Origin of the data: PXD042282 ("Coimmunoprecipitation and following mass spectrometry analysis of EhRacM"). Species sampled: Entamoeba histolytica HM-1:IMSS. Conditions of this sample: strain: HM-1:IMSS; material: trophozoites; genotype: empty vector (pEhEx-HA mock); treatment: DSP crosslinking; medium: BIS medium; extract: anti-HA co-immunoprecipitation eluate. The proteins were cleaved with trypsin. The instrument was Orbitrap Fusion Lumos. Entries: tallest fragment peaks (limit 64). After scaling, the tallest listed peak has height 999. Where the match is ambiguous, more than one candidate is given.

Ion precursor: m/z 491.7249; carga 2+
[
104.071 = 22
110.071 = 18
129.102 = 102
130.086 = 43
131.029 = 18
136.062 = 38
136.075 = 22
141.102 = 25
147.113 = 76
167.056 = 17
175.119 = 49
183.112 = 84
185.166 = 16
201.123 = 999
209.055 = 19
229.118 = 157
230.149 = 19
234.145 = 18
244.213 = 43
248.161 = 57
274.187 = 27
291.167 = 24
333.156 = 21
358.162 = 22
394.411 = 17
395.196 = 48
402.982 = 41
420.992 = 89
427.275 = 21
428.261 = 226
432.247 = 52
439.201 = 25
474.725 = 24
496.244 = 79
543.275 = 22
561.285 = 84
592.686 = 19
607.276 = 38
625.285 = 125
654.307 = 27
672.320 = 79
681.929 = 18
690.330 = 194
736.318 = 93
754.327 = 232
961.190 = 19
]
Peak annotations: 147.113 y(1) +K, 248.161 y(2) +T, 395.196 y(3) +M(ox), 496.244 y(4) +T, 625.285 y(5) +E, 754.327 y(6) +E, 229.118 b(2) +DL, 358.162 b(3) +E, 129.102 y(1)-H2O, 130.086 y(1)-NH3, 230.149 y(2)-H2O, 432.247 y(4)-CH4SO, 561.285 y(5)-CH4SO, 607.276 y(5)-H2O, 690.330 y(6)-CH4SO, 736.318 y(6)-H2O, 201.123 a(2)
Proposed sequence: DLEETM(ox)TK (near certain, 99%)
Molecular formula: C39H67N9O18S
Calculated monoisotopic mass: 981.4325 Da
Mass error: +2.8 ppm
Intensity explained: 69%
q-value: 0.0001
Observed mass: 981.435 Da
Order not shown by the fragments: D1-L2